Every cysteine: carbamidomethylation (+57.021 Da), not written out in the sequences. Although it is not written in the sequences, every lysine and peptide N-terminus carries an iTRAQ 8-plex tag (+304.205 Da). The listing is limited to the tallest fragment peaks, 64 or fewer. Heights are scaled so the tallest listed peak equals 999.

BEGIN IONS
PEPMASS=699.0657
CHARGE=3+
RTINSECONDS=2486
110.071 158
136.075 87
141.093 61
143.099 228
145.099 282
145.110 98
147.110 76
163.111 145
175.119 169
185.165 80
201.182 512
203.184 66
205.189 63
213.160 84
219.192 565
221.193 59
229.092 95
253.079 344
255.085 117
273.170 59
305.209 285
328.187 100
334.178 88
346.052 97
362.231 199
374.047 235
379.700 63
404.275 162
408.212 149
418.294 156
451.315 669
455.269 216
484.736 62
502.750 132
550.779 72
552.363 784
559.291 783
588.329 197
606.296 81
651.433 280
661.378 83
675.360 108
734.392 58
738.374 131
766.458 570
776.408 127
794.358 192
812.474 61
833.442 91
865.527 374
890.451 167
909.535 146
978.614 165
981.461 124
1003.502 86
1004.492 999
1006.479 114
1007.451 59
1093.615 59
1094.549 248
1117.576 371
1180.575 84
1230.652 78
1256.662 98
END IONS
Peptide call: GPESTGGNILVDVTK
Probability correct: 99%
PTMs: only the fixed ones
Calculated monoisotopic mass: 2094.1782 Da
Backbone bonds with an ion: 12 of 14
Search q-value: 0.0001
Precursor neutral mass: 2094.175 Da
Peptide ends: one end was not made by the enzyme
Order not fixed by the main ion series: P2-E3
Ion assignments:
1004.492: b8
552.363: y2
451.315: y1
766.458: y4
865.527: y5
1117.576: b9
651.433: y3
362.231: b1
588.329: b3
890.451: b7
978.614: y6
776.408: b5
675.360: b4
328.187: internal LVD
229.092: internal GGN
213.160: internal LV
185.165: internal LV-CO
1230.652: b10

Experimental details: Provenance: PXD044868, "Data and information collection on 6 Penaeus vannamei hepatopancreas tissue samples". The analysed material came from Penaeus vannamei. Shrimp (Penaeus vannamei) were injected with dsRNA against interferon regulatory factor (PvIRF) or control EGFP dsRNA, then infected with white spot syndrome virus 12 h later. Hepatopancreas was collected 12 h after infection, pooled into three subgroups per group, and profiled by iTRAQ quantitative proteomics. Sample conditions: material: hepatopancreas; treatment: white spot syndrome virus infection; time: 12 h post infection. Enzymatic digestion was performed using trypsin. Instrument | Q Exactive HF.